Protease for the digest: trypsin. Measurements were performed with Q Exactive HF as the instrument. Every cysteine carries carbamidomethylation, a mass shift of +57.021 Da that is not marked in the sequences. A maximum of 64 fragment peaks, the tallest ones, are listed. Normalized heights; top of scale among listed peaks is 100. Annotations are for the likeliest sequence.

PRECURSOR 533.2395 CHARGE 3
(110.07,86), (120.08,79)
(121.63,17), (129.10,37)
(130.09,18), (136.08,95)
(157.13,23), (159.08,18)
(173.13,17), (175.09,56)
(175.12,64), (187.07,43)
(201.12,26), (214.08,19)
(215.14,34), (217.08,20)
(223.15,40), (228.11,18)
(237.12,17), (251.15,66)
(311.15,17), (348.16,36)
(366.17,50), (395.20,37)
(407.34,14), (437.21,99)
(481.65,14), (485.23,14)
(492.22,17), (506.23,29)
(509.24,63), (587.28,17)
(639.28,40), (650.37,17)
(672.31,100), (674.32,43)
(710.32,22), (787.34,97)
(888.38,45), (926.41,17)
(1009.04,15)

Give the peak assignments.
175.12: y1+, 395.20: y3+, 509.24: y4+, 672.31: y5+, 787.34: y6+, 888.38: y7+, 251.15: b2+, 366.17: b3+, 437.21: b4+, 639.28: b5+, 710.32: b6+, 926.41: b8+, 492.22: y4-NH3+, 348.16: b3-H2O+, 311.15: b5-H2O++, 223.15: a2+, 159.08: internal DA-CO, 187.07: internal DA, 217.08: internal TD, 110.07: immonium H, 136.08: immonium Y

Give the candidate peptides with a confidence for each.
HLDAW[Oxidation]ATDYNGYR
P(correct): 0.90

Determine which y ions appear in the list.
y1, y3, y4, y5, y6 and y7.

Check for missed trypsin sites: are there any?
No site was missed.

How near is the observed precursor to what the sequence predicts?
theoretical_mz=533.2392; error=+0.6 ppm.

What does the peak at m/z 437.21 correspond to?
The ion observed at m/z 437.21 is b4+. It represents the first 4 residues (HLDA), charge 1+.